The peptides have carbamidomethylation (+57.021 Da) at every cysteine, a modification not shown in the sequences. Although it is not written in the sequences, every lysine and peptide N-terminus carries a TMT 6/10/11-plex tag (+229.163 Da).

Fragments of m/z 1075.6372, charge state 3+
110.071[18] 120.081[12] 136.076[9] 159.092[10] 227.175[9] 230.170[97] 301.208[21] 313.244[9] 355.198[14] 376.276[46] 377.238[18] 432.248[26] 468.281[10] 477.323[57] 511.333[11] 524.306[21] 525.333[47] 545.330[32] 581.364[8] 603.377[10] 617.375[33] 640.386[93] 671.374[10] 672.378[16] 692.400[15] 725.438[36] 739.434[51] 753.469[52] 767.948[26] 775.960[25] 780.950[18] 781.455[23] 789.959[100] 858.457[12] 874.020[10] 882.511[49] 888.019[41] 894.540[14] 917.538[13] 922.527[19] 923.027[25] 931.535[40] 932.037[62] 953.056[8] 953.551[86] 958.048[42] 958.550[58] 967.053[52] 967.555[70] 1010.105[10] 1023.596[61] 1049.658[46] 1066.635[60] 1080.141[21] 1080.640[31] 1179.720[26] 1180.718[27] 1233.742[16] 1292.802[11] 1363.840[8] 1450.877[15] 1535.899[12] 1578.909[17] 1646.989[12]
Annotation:
y(1) +K: 376.28
y(2) +T: 477.32
y(3) +Y: 640.39
y(4) +I: 753.47
y(4)(2+): 377.24
y(5) +E: 882.51
y(6) +A: 953.55
y(7) +L: 1066.64
y(8) +L: 1179.72
y(9) +L: 1292.80
y(10) +A: 1363.84
y(11) +S: 1450.88
y(13) +PV: 1646.99
b(1) +A: 301.21
b(2) +M: 432.25
b(3) +I: 545.33
b(4) +F: 692.40
b(5) +K: 1049.66
b(5)(2+): 525.33
b(7) +PS: 1233.74
b(7)(2+): 617.38
b(9)(2+) +PF: 739.43
b(10) +T: 1578.91
b(10)(2+): 789.96
b(12)(2+) +PV: 888.02
b(13)(2+) +S: 931.54
b(14)(2+) +A: 967.05
b(15)(2+) +L: 1023.60
b(16)(2+) +L: 1080.14
b(10)-H2O(2+): 780.95
b(13)-H2O(2+): 922.53
b(13)-NH3(2+): 923.03
b(14)-H2O(2+): 958.05
b(14)-NH3(2+): 958.55
internal LL: 227.18
internal PVSA: 355.20
internal PVSAL: 468.28
internal PVSALL: 581.36
immonium F: 120.08
immonium Y: 136.08
intact tag: 230.17
b(10)-H2O(2+) isotope: 781.46
b(13)(2+) isotope: 932.04
b(14)(2+) isotope: 967.56
b(16)(2+) isotope: 1080.64
y(8) isotope: 1180.72
Proposed sequence: AMIFKPSPFTPVSALLLAEIYTK
Confidence in the match: secure, 99%
Elemental formula: C146[13C]12H253N28[15N]3O37S
Calculated monoisotopic mass: 3223.8903 Da
Precursor mass error: -0.2 ppm
Cleavages seen: 19 of 22
From protein: 4-trimethylaminobutyraldehyde dehydrogenase (Aldh9a1, Q9JLJ2)
Neutral mass: 3223.890 Da
Cleavage: one end was not made by the enzyme

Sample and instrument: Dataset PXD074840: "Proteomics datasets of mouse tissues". The sample is from Mus musculus. Recorded for this sample: strain: C57BL/6N; sex: male and female mixed in TMT set. Protease for the digest: trypsin. Instrument = Orbitrap Exploris 240; fragmentation = HCD.